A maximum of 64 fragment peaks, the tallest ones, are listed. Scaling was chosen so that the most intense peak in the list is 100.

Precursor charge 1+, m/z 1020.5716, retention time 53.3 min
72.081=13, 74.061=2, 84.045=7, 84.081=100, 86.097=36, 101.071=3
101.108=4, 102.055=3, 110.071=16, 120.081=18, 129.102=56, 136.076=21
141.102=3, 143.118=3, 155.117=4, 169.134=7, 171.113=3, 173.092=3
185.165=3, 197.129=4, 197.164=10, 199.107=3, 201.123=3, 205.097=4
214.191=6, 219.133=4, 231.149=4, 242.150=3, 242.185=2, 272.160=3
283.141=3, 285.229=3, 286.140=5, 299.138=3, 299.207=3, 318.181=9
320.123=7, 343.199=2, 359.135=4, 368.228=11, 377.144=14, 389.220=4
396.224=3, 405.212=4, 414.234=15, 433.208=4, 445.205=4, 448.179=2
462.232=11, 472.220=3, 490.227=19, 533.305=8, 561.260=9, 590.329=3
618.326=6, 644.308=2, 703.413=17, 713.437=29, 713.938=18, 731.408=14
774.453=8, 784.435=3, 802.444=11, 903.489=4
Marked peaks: 219.133 -> y2 +TV, 242.185 -> b2 +KI, 299.207 -> b3 +G, 414.234 -> b4 +D, 618.326 -> b6 +FG, 731.408 -> b7 +L, 802.444 -> b8 +A, 903.489 -> b9 +T, 201.123 -> y2-18, 272.160 -> y3-18, 784.435 -> b8-18, 101.108 -> a1, 214.191 -> a2, 590.329 -> a6, 703.413 -> a7, 774.453 -> a8, 242.150 -> int GLA, 286.140 -> int IGD, 318.181 -> int FGL, 320.123 -> int GDF, 343.199 -> int GLAT, 377.144 -> int GDFG, 389.220 -> int FGLA, 433.208 -> int IGDF, 72.081 -> imm(V), 74.061 -> imm(T), 84.081 -> imm(K-17), 86.097 -> imm(L/I), 120.081 -> imm(F)
Possible peptides:
  KIGDFGLATV - likely, 75%
  KLGDFGLATV - long shot, 20%

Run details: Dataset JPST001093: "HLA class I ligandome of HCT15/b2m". The sample derives from Homo sapiens. Digestion protocol: none (no protease). The spectra were recorded on Q Exactive.